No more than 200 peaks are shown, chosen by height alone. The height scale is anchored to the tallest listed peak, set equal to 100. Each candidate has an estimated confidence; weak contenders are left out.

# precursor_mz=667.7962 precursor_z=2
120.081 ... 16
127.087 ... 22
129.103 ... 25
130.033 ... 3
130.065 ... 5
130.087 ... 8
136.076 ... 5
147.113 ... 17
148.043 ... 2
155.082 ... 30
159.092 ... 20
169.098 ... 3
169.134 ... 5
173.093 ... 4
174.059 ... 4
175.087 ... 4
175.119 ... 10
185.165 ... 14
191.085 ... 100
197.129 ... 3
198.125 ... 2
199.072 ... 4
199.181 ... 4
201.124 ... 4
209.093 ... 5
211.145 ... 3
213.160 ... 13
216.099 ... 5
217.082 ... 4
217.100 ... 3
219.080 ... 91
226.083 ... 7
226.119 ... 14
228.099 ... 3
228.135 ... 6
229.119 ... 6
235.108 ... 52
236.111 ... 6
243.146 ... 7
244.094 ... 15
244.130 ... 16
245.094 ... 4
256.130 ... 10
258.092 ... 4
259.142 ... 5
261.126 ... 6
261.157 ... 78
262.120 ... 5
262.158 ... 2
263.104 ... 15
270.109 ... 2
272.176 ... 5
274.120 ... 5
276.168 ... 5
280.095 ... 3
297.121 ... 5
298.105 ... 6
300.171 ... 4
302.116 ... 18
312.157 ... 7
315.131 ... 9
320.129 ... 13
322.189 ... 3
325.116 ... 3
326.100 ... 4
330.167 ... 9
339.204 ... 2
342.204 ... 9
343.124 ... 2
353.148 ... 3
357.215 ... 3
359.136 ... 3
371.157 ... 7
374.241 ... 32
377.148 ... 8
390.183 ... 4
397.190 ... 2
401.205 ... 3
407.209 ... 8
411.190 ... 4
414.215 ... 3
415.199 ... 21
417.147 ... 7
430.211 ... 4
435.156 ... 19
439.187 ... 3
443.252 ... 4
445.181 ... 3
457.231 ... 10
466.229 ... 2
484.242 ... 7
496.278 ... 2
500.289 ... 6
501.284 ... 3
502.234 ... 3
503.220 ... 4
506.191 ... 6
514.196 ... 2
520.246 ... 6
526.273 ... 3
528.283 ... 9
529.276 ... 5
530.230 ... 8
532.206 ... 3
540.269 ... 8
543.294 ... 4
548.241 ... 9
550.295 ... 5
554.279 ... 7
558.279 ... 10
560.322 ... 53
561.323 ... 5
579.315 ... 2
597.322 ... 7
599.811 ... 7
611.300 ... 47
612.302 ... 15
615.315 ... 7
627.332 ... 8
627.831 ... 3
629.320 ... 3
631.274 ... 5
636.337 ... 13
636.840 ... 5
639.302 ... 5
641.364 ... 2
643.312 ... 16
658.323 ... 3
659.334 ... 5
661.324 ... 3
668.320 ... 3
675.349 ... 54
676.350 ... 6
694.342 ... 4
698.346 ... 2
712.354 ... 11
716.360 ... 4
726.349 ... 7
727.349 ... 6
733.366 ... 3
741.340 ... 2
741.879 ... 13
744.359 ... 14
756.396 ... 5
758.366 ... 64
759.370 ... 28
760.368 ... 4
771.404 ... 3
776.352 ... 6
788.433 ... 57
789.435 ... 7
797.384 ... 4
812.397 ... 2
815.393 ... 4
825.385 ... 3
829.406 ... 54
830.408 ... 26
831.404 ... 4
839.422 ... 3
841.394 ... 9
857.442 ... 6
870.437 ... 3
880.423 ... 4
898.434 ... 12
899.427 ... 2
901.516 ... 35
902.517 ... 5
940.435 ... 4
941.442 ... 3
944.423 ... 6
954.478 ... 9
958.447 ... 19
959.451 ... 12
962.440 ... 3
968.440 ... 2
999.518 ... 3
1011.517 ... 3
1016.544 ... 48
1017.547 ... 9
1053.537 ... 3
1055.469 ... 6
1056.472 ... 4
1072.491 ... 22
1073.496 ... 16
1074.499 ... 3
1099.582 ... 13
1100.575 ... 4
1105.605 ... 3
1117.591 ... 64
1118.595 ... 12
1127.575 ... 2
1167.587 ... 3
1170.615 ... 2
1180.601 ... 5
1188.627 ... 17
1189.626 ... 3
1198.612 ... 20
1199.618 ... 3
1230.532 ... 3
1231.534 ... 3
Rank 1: N[+0.9840]FNQ[+0.9840]AFGFMTR - fairly confident, 95%
Error: +1.3 ppm
Bond coverage: 9 of 10
Order taken from the database: N1-F2
Matched peaks: 175.12 (y(1)), 276.17 (y(2)), 407.21 (y(3)), 554.28 (y(4)), 611.30 (y(5)), 758.37 (y(6)), 829.41 (y(7)), 958.45 (y(8)), 1072.49 (y(9)), 263.10 (b(2)), 377.15 (b(3)), 506.19 (b(4)), 259.14 (y(2)-NH3), 390.18 (y(3)-NH3), 741.34 (y(6)-NH3), 940.44 (y(8)-H2O), 1055.47 (y(9)-NH3), 245.09 (b(2)-H2O), 359.14 (b(3)-H2O), 235.11 (a(2)), 315.13 (int NQ[+0.9840]A), 120.08 (imm F), 236.11 (a(2) M+1), 612.30 (y(5) M+1), 759.37 (y(6) M+1), 760.37 (y(6) M+2), 830.41 (y(7) M+1), 831.40 (y(7) M+2), 941.44 (y(8)-H2O M+1), 959.45 (y(8) M+1), 1056.47 (y(9)-NH3 M+1), 1073.50 (y(9) M+1), 1074.50 (y(9) M+2)

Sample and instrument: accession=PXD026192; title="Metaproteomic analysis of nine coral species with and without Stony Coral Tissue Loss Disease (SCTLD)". enzyme=trypsin. MS instrument: Orbitrap Fusion Lumos.